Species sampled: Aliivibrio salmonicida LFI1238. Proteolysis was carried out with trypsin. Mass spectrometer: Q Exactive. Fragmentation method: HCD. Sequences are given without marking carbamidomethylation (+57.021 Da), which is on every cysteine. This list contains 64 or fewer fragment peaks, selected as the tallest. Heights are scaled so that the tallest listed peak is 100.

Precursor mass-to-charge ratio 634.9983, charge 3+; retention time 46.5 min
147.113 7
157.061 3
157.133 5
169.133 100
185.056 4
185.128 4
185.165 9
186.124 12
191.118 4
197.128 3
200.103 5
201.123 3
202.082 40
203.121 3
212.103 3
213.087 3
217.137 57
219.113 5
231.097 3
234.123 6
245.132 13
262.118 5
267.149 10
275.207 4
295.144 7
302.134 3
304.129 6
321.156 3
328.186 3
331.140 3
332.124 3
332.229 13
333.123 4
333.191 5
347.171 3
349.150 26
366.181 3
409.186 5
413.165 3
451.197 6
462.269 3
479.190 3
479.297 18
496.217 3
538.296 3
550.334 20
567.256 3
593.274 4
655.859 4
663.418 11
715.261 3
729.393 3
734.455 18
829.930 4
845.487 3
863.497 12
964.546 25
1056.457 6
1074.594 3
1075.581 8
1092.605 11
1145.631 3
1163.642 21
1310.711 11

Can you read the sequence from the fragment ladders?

The uncharged mass of the precursor at m/z 634.9983 (3+) is 1901.973 Da.

y ladder from the C-terminus, baseline water + proton = 19.018:
y1 147.113: +128.095 = K
y2 275.207: +128.094 = K
y3 332.229: +57.022 = G
y4 479.297: +147.068 = F
y5 550.334: +71.037 = A
y6 663.418: +113.084 = L/I
y7 734.455: +71.037 = A
y8 863.497: +129.042 = E
y9 964.546: +101.049 = T
y10 1092.605: +128.059 = Q
y11 1163.642: +71.037 = A
y12 1310.711: +147.069 = F
The whole peptide (MH+) lies 592.27 above the last y ion, matching a gap (residues unknown)

b ladder, read from the N-terminal end, beginning with a proton (1.007):
b2 245.132: +244.125 = possibly F + P, or L/I + M
b(n) 593.274: +348.142 = a gap (residues unknown)

That gives <244.125><348.142>FAQTEALAFGKK; these steps do not settle the rest. L stands for leucine or isoleucine, which have the same mass.

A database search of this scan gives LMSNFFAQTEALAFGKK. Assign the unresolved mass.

244.125 = LM (calculated 244.125)
348.142 = SNF (calculated 348.143)
Calculated mass 1901.971 Da; observed 1901.973 Da.

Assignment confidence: high
Assignments: y1 (147.113) | internal AL-CO (157.133) | internal AL (185.128) | internal GK (186.124) | internal FA-CO (191.118) | internal AQ (200.103) | internal SN (202.082) | internal TE-H2O (213.087) | a2 (217.137) | internal FA (219.113) | internal TE (231.097) | internal NF-CO (234.123) | b2 (245.132) | internal NF (262.118) | internal FF-CO (267.149) | y2 (275.207) | internal FF (295.144) | internal TEA (302.134) | internal SNF-H2O (331.140) | y3 (332.229) | internal MSN (333.123) | internal FGK (333.191) | internal FAQ (347.171) | internal SNF (349.150) | internal FFA (366.181) | internal NFF (409.186) | y4-NH3 (462.269) | y4 (479.297) | internal SNFF (496.217) | y10-NH3 2+ (538.296) | y5 (550.334) | b5 (593.274) | y12 2+ (655.859) | y6 (663.418) | y13 2+ (729.393) | y7 (734.455) | y15 2+ (829.930) | y8-H2O (845.487) | y8 (863.497) | y9 (964.546) | y10-H2O (1074.594) | y10-NH3 (1075.581) | y10 (1092.605) | y11-H2O (1145.631) | y11 (1163.642) | y12 (1310.711)